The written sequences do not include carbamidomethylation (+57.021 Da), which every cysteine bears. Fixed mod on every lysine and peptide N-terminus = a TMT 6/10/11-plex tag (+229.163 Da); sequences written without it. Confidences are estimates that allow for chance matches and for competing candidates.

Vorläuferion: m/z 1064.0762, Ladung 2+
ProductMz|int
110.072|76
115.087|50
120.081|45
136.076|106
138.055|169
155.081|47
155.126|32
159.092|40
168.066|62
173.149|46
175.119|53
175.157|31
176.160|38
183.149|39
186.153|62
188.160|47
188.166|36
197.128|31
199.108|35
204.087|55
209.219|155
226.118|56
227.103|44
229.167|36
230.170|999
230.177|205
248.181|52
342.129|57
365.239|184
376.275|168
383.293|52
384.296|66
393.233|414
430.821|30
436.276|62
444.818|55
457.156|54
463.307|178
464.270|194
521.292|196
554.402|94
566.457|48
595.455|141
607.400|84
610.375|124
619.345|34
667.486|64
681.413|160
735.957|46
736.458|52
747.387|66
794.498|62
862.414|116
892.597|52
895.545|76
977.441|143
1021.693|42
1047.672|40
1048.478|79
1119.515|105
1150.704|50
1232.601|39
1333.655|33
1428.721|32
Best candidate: YAGPEDDAAITLAFSK
P(correct): 99%
Formula: C91[13C]8H153N19[15N]2O30
Calculated monoisotopic mass: 2126.1301 Da
Explained intensity: 64%
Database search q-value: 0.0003
From protein: DNA topoisomerase 2-beta (TOP2B, Q02880)
Taxon: Homo sapiens
Observed mass: 2126.138 Da
Residues whose order the peaks leave open: P4-E5
Peak annotations: 376.275 y1 +K, 463.307 y2 +S, 610.375 y3 +F, 681.413 y4 +A, 794.498 y5 +L, 895.545 y6 +T, 1150.704 y9 +AAI, 393.233 b1 +Y, 464.270 b2 +A, 521.292 b3 +G, 747.387 b5 +PE, 862.414 b6 +D, 977.441 b7 +D, 1048.478 b8 +A, 1119.515 b9 +A, 1232.601 b10 +I, 1333.655 b11 +T, 1428.721 b12-H2O, 365.239 a1, 436.276 a2, 155.081 int GP, 199.108 int PE-CO, 226.118 int AGP, 227.103 int PE, 342.129 int PED, 457.156 int PEDD, 120.081 imm(F), 136.076 imm(Y), 230.170 cleaved tag

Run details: Taxonomy: Homo sapiens. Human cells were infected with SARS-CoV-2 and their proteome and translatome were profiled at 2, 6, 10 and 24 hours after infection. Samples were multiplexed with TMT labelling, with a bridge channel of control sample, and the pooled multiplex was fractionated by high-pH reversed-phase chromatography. Sample details: run type: fraction series; material: cells; fraction: 4. Protein digestion was performed with trypsin. Note that the data were acquired on Q Exactive HF with HCD fragmentation.